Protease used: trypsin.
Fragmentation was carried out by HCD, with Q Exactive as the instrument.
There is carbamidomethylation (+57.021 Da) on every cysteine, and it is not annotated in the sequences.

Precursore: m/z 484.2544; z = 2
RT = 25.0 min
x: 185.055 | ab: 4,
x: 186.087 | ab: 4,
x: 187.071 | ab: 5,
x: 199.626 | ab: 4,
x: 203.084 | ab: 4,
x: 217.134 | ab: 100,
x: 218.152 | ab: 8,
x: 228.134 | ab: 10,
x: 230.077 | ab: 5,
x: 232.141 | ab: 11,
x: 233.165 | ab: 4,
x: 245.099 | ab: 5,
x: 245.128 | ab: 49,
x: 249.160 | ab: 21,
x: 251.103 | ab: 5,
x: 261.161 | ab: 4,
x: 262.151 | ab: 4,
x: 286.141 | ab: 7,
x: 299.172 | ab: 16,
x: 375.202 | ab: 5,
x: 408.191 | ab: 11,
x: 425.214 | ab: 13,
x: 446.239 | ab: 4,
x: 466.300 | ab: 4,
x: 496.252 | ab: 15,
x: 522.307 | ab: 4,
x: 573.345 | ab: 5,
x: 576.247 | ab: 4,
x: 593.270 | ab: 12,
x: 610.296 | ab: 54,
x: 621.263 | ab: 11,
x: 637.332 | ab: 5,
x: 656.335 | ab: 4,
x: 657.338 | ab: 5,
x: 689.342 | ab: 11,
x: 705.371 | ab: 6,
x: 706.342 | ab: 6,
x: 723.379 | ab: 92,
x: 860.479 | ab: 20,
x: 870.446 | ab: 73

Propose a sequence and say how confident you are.
1. PFLNAYSR: 0.99

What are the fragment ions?
internal NA: 186.087
a2: 217.134
internal LN: 228.134
internal FL-CO: 233.165
b2: 245.128
internal YS: 251.103
internal FL: 261.161
y2: 262.151
internal LNA: 299.172
internal FLN: 375.202
y3-NH3: 408.191
y3: 425.214
internal FLNA: 446.239
y4: 496.252
y5-NH3: 593.270
y5: 610.296
y6-H2O: 705.371
y6: 723.379
y7: 870.446

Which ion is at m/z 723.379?
m/z 723.379 is identified as y6, representing the last 6 residues (LNAYSR), charge 1+.

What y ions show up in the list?
y2, y3, y4, y5, y6 and y7.

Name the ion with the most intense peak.
At m/z 217.134: a2, corresponding to the first 2 residues (PF), charge 1+, minus CO.

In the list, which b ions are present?
b2.